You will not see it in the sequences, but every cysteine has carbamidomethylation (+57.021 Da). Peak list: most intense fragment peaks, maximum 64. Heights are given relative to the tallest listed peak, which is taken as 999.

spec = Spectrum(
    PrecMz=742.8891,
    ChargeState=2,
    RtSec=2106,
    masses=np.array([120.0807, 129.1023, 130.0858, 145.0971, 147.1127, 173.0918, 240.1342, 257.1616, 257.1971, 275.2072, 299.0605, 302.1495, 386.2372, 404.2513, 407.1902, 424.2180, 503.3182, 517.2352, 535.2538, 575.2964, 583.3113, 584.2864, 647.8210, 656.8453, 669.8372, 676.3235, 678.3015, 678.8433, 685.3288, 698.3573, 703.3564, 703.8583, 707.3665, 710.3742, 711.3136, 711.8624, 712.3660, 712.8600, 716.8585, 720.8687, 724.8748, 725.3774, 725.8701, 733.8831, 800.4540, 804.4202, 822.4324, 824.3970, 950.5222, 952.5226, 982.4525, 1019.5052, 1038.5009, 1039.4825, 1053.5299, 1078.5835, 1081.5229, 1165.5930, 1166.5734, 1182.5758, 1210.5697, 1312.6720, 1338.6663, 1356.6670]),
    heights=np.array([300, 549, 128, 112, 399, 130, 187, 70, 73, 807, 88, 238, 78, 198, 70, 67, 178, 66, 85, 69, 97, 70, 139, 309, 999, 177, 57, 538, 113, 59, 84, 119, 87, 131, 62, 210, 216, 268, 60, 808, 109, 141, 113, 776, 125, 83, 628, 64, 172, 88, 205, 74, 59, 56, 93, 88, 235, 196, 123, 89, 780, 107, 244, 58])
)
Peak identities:
| m/z | ion |
|---|---|
| 147.1127 | y1 |
| 275.2072 | y2 |
| 404.2513 | y3 |
| 503.3182 | y4 |
| 725.3774 | y6 |
| 822.4324 | y7 |
| 950.5222 | y8 |
| 1078.5835 | y9 |
| 583.3113 | y10^2+ |
| 1312.6720 | y11 |
| 656.8453 | y11^2+ |
| 707.3665 | y12^2+ |
| 173.0918 | b2 |
| 407.1902 | b4 |
| 535.2538 | b5 |
| 982.4525 | b9 |
| 1081.5229 | b10 |
| 1210.5697 | b11 |
| 1338.6663 | b12 |
| 669.8372 | b12^2+ |
| 129.1023 | y1-H2O |
| 130.0858 | y1-NH3 |
| 257.1971 | y2-H2O |
| 386.2372 | y3-H2O |
| 804.4202 | y7-H2O |
| 698.3573 | y12-H2O^2+ |
| 302.1495 | b3-H2O |
| 517.2352 | b5-H2O |
| 145.0971 | a2 |
| 1053.5299 | a10 |
| 1182.5758 | a11 |
| 733.8831 | precursor-H2O^2+ |
| 257.1616 | int. QK |
| 676.3235 | int. PAE[Cation:Na]VEK |
| 120.0807 | Imm-F |
Hits:
1. ATFSQKPAEVEKK with a sodium ion in place of a proton (+21.982 Da) (unlocalised) (0.90)
Neutral mass: 1483.764 Da

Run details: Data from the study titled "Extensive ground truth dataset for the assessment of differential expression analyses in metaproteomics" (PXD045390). The protein sample was treated with trypsin for digestion. Tandem mass spectra were obtained on Orbitrap Exploris 480 by means of HCD fragmentation.